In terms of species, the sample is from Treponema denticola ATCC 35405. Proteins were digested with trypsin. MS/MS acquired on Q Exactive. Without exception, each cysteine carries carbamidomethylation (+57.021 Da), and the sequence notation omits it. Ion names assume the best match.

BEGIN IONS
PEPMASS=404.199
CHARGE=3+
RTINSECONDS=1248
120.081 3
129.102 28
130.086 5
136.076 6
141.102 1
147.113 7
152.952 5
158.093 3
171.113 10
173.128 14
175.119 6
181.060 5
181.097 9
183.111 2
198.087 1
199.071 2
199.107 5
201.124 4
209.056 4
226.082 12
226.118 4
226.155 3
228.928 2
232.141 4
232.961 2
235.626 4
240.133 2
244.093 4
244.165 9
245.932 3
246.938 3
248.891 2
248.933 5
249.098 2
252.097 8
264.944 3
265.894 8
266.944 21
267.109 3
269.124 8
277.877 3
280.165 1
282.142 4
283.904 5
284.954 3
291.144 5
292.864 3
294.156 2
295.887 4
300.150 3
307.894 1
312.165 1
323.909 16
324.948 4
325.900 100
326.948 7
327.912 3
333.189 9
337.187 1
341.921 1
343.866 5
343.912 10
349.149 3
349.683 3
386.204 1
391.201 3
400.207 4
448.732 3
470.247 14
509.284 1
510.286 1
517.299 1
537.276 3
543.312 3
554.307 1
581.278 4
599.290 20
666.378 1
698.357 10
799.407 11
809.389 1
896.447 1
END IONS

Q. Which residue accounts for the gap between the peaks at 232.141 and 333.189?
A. Peak-to-peak difference 101.048; matches threonine (T), residue mass 101.048.

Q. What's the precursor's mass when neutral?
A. 1209.575 Da, where the mass equals 3 times (m/z − 1.00728).

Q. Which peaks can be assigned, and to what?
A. y1-NH3 at 158.093, y1 at 175.119, b2-H2O at 226.082, y2 at 232.141, y4²⁺ at 235.626, b2 at 244.093, y5-H2O²⁺ at 291.144, y5²⁺ at 300.150, y3 at 333.189, y6²⁺ at 349.683, y7-H2O²⁺ at 391.201, y7²⁺ at 400.207, y8²⁺ at 448.732, y4 at 470.247, y5-H2O at 581.278, y5 at 599.290, y6 at 698.357, y7 at 799.407

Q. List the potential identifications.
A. ENAPTVEHTGR
Confidence: 0.99

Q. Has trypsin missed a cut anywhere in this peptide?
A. Zero.